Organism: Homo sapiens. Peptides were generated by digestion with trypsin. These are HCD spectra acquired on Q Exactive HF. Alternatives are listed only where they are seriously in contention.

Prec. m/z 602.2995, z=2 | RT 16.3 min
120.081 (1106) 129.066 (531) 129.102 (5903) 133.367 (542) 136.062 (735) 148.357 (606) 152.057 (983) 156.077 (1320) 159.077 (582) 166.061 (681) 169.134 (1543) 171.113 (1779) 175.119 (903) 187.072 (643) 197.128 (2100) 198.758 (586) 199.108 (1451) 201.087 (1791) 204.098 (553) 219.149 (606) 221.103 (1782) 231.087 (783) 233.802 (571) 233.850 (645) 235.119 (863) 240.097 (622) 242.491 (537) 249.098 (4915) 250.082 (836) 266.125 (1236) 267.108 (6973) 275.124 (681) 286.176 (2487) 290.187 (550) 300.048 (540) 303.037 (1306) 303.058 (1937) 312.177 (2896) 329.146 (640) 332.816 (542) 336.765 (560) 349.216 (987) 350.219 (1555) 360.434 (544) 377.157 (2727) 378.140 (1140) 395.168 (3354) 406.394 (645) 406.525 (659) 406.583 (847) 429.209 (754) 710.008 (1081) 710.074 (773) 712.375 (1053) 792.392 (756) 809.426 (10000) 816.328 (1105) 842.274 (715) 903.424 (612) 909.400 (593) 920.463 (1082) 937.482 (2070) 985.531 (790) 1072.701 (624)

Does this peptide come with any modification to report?
No, there is none to report.

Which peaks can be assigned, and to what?
y1 +R = 175.12; y2 +H = 312.18; y6 = 712.38; y7 +P = 809.43; y8 +Q = 937.48; b2 +EH = 267.11; b3 +Q = 395.17; y7-NH3 = 792.39; y8-NH3 = 920.46; b2-H2O = 249.10; b3-H2O = 377.16; b3-NH3 = 378.14; int SA = 159.08; int HQ = 266.13

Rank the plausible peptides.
{"EHQPSALEHR": "firm, 99%"}

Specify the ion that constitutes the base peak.
The annotation at m/z 809.426 is y7, which stands for the last 7 residues (PSALEHR), charge 1+.

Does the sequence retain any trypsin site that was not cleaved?
Zero.

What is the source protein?
Catalase (CAT, P00432, Bos taurus), residues 413 to 422.

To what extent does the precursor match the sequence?
Compared with the calculated m/z (602.2969), the error amounts to +4.3 ppm.